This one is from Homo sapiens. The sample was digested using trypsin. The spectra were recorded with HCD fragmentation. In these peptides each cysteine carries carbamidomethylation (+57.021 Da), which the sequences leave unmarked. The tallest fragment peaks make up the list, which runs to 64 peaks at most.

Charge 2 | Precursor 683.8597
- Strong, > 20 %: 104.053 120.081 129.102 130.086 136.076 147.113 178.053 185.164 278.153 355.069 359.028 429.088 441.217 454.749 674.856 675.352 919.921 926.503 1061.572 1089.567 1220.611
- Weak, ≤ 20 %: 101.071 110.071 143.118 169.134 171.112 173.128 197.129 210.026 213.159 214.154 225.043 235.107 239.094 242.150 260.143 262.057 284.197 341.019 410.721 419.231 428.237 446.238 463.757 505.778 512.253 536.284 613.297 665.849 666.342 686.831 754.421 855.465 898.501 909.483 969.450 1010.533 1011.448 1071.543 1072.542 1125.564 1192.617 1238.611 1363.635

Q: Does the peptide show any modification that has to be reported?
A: No, none.

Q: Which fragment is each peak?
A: a1 (101.071), Imm-M (104.053), y1-H2O (129.102), y1-NH3 (130.086), Imm-Y (136.076), y1 (147.113), a2 (214.154), AY internal (235.107), b2 (242.150), y2-H2O (260.143), y2 (278.153), b7-H2O(2+) (419.231), b7(2+) (428.237), y3 (441.217), b8-H2O(2+) (454.749), b8(2+) (463.757), y8(2+) (505.778), y4 (512.253), b9-H2O(2+) (536.284), y5 (613.297), precursor-H2O(2+) (674.856), precursor-NH3(2+) (675.352), b6 (754.421), b7 (855.465), b8-NH3 (909.483), b8 (926.503), y8 (1010.533), a9 (1061.572), b9-H2O (1071.543), b9-NH3 (1072.542), b9 (1089.567), y9 (1125.564), a10 (1192.617), b10 (1220.611)

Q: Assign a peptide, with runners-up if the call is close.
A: QIDRQLTAYMK
Confidence: 0.99
Close rivals: nothing close

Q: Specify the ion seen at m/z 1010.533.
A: The peak at m/z 1010.533 is y8: the last 8 residues (RQLTAYMK), charge 1+.

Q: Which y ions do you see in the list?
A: y1, y2, y3, y4, y5, y8 and y9.

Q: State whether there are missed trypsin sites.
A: Yes; the enzyme missed 1, after R4.

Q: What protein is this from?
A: Cytoplasmic dynein 1 heavy chain 1 (DYNC1H1, Q14204), residues 653 to 663.